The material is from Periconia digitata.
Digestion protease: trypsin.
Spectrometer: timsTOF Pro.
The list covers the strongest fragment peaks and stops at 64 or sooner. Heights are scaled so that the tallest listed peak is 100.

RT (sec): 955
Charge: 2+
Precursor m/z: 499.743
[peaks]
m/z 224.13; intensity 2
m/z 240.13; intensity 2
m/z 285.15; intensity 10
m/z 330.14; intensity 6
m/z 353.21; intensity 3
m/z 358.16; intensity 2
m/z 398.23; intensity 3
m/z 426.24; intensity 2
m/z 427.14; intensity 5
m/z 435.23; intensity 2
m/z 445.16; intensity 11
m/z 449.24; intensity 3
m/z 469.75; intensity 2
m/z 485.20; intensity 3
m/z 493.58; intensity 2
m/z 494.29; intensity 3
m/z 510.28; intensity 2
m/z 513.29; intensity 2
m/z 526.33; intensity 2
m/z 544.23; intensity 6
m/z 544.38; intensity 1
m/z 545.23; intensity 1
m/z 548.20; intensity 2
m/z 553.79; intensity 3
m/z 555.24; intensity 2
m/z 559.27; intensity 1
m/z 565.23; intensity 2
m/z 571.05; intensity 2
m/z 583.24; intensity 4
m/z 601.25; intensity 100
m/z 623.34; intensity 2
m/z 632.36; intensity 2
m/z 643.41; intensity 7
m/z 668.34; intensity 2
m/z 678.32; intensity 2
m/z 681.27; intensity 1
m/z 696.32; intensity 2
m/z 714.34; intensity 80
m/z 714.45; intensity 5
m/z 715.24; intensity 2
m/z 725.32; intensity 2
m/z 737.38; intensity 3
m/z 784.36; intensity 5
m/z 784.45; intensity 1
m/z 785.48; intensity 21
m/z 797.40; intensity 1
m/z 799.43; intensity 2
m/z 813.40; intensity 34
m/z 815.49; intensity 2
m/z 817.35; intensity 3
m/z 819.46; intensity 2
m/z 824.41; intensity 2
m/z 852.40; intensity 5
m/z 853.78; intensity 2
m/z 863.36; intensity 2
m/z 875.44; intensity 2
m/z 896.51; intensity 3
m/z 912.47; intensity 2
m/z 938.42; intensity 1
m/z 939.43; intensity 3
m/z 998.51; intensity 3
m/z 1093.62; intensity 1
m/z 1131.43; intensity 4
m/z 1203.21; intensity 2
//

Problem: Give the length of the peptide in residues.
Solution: Its length is 10 residues.

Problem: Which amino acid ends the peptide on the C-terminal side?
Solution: That is histidine (H).

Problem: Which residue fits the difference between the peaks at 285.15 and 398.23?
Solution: The residue mass of leucine or isoleucine (L/I) is 113.08, which matches the gap of 113.08.

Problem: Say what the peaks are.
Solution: 330.14 y3+ +SSH, 445.16 y4+ +D, 544.23 y5+ +V, 601.25 y6+ +G, 714.34 y7+ +L, 813.40 y8+ +V, 285.15 b3+ +ANV, 398.23 b4+ +L, 583.24 y6-H2O+, 696.32 y7-H2O+

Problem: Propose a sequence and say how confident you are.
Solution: ANVLGVDSSH
Probability: 99%

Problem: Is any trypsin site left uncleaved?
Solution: The peptide contains none.

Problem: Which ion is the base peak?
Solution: Identity of m/z 601.25: y6+ - the last 6 residues (GVDSSH), charge 1+.

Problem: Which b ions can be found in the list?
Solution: b3 and b4.

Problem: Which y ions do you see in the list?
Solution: y3, y4, y5, y6, y7 and y8.